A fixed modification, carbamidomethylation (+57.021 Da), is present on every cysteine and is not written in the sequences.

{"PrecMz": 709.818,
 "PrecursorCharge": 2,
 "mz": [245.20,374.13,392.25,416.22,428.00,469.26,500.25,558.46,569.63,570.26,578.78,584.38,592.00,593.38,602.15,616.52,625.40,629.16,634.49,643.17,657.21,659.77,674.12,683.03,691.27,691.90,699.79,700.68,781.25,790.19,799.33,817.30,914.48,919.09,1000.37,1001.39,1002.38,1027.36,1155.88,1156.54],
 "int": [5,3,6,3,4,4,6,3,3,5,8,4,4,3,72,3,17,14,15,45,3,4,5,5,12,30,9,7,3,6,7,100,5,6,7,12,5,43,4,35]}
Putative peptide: KQNEESTPIEED
Confidence: near certain, 99%
Modifications: none
Formula: C57H91N15O27
Matched intensity: 67%
Backbone bonds with an ion: 7 of 11
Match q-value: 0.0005
Organism: Oryza sativa
Measured neutral mass: 1417.621 Da
Annotation: y(3)-H2O at 374.13, y(3) at 392.25, b(4) at 500.25, y(5) at 602.15, b(5) at 629.16, b(11)-H2O++ at 634.49, b(11)++ at 643.17, y(7) at 790.19, b(7)-H2O at 799.33, b(7) at 817.30, b(8) at 914.48, b(9) at 1027.36, b(10) at 1156.54

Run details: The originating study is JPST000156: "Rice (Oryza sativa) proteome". The sample was obtained from Oryza sativa. Sample conditions: material: undifferentiated cultured cells; extract: tryptic digest; fraction: SCX fraction 1. The peptides come from proteins digested with trypsin. Measurements were performed with LTQ Orbitrap as the instrument. Low-resolution MS/MS; allow 0.5 m/z on fragment masses.